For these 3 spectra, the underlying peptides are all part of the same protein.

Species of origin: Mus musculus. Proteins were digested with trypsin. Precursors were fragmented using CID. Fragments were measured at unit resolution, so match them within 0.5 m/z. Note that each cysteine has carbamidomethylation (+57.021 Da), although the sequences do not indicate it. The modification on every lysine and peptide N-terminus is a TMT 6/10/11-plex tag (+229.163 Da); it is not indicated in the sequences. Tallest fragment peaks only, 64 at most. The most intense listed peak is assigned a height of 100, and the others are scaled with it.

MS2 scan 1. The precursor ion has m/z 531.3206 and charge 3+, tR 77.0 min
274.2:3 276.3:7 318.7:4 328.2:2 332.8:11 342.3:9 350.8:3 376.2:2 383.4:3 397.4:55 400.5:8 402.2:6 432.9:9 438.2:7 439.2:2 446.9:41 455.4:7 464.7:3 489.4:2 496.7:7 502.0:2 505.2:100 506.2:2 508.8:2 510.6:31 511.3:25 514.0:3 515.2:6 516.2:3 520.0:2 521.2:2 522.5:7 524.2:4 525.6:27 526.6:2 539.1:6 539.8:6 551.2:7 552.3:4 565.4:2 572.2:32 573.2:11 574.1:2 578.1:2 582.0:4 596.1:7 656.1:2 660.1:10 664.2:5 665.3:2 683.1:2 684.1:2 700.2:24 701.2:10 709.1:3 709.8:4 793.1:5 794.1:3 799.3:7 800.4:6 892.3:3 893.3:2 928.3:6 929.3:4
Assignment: AHLLEVQGLQVR
Match probability: 0.99
Peak identities:
274.2 3 y2+
276.3 7 n/a
318.7 4 n/a
328.2 2 n/a
332.8 11 b4++
342.3 9 n/a
350.8 3 y6++
376.2 2 n/a
383.4 3 n/a
397.4 55 b5++
400.5 8 y7++
402.2 6 y3+
432.9 9 n/a
438.2 7 b2+
439.2 2 b2+ M+1
446.9 41 b6++
455.4 7 n/a
464.7 3 y8++
489.4 2 n/a
496.7 7 n/a
502.0 2 n/a
505.2 100 n/a
506.2 2 n/a
508.8 2 n/a
510.6 31 b7++
511.3 25 n/a
514.0 3 n/a
515.2 6 y4+
516.2 3 y4+ M+1
520.0 2 n/a
521.2 2 n/a
522.5 7 n/a
524.2 4 n/a
525.6 27 parent-H2O+++
526.6 2 n/a
539.1 6 n/a
539.8 6 n/a
551.2 7 b3+
552.3 4 n/a
565.4 2 n/a
572.2 32 y5+
573.2 11 y5+ M+1
574.1 2 n/a
578.1 2 n/a
582.0 4 n/a
596.1 7 n/a
656.1 2 n/a
660.1 10 b10++
664.2 5 b4+
665.3 2 b4+ M+1
683.1 2 n/a
684.1 2 n/a
700.2 24 y6+
701.2 10 y6+ M+1
709.1 3 n/a
709.8 4 n/a
793.1 5 n/a
794.1 3 n/a
799.3 7 y7+
800.4 6 n/a
892.3 3 b6+
893.3 2 b6+ M+1
928.3 6 y8+
929.3 4 y8+ M+1

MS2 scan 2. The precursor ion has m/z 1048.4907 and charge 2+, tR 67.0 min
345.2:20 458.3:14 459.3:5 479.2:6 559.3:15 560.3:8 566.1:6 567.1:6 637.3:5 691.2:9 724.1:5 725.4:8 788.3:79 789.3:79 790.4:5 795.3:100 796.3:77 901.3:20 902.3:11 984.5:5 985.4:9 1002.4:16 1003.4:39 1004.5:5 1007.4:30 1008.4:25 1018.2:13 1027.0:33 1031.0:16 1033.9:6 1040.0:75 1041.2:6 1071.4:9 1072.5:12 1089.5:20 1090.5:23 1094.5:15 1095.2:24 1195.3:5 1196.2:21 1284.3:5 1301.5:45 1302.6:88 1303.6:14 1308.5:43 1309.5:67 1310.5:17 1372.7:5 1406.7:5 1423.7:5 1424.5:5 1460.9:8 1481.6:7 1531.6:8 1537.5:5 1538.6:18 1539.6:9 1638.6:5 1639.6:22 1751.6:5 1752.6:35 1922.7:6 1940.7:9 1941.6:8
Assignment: DLTGGDLTSPDASASSCGR
Match probability: 0.99
Peak identities:
345.2 20 b1+
458.3 14 b2+
459.3 5 b2+ M+1
479.2 6 y4+
559.3 15 b3+
560.3 8 n/a
566.1 6 y5+
567.1 6 n/a
637.3 5 y6+
691.2 9 n/a
724.1 5 y7+
725.4 8 n/a
788.3 79 b6+
789.3 79 n/a
790.4 5 n/a
795.3 100 y8+
796.3 77 n/a
901.3 20 b7+
902.3 11 b7+ M+1
984.5 5 b8-H2O+
985.4 9 b8-NH3+
1002.4 16 b8+
1003.4 39 n/a
1004.5 5 n/a
1007.4 30 y10+
1008.4 25 n/a
1018.2 13 n/a
1027.0 33 n/a
1031.0 16 n/a
1033.9 6 n/a
1040.0 75 n/a
1041.2 6 n/a
1071.4 9 b9-H2O+
1072.5 12 n/a
1089.5 20 b9+
1090.5 23 n/a
1094.5 15 y11+
1095.2 24 n/a
1195.3 5 y12+
1196.2 21 n/a
1284.3 5 n/a
1301.5 45 b11+
1302.6 88 n/a
1303.6 14 n/a
1308.5 43 y13+
1309.5 67 n/a
1310.5 17 n/a
1372.7 5 b12+
1406.7 5 y14-NH3+
1423.7 5 y14+
1424.5 5 n/a
1460.9 8 n/a
1481.6 7 n/a
1531.6 8 n/a
1537.5 5 y16+
1538.6 18 n/a
1539.6 9 n/a
1638.6 5 y17+
1639.6 22 n/a
1751.6 5 y18+
1752.6 35 n/a
1922.7 6 n/a
1940.7 9 n/a
1941.6 8 n/a

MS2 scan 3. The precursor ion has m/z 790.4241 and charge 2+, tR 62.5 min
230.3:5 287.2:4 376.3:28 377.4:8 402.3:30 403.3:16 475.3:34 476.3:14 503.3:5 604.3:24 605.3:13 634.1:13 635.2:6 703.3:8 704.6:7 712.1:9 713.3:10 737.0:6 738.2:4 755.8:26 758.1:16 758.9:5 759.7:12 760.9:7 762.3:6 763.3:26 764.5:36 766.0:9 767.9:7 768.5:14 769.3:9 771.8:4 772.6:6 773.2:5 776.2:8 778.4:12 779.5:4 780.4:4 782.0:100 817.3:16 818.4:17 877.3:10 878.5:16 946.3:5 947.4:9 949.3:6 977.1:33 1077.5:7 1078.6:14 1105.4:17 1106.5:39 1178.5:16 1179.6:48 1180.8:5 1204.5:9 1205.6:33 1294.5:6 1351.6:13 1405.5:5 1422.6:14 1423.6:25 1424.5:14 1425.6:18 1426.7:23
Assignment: GDTMENVEVK
Match probability: 0.99
Peak identities:
230.3 5 n/a
287.2 4 b1+
376.3 28 y1+
377.4 8 y1+ M+1
402.3 30 b2+
403.3 16 n/a
475.3 34 y2+ or a3+
476.3 14 n/a
503.3 5 b3+
604.3 24 y3+
605.3 13 n/a
634.1 13 b4+
635.2 6 b4+ M+1
703.3 8 y4+
704.6 7 n/a
712.1 9 n/a
713.3 10 n/a
737.0 6 n/a
738.2 4 n/a
755.8 26 n/a
758.1 16 n/a
758.9 5 n/a
759.7 12 n/a
760.9 7 n/a
762.3 6 n/a
763.3 26 b5+
764.5 36 n/a
766.0 9 n/a
767.9 7 n/a
768.5 14 n/a
769.3 9 n/a
771.8 4 n/a
772.6 6 n/a
773.2 5 n/a
776.2 8 n/a
778.4 12 n/a
779.5 4 n/a
780.4 4 n/a
782.0 100 n/a
817.3 16 y5+
818.4 17 n/a
877.3 10 b6+
878.5 16 n/a
946.3 5 y6+
947.4 9 n/a
949.3 6 n/a
977.1 33 n/a
1077.5 7 n/a
1078.6 14 n/a
1105.4 17 b8+
1106.5 39 n/a
1178.5 16 y8+
1179.6 48 n/a
1180.8 5 n/a
1204.5 9 b9+
1205.6 33 n/a
1294.5 6 n/a
1351.6 13 n/a
1405.5 5 n/a
1422.6 14 n/a
1423.6 25 n/a
1424.5 14 n/a
1425.6 18 n/a
1426.7 23 n/a

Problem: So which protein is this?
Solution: Neurabin-1 (Ppp1r9a, H3BJD6).

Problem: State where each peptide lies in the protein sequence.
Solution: DLTGGDLTSPDASASSCGR (364-382), AHLLEVQGLQVR (799-810), GDTMENVEVK (848-857).

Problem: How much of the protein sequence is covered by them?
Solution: 3% of the sequence (41 out of 1292 residues).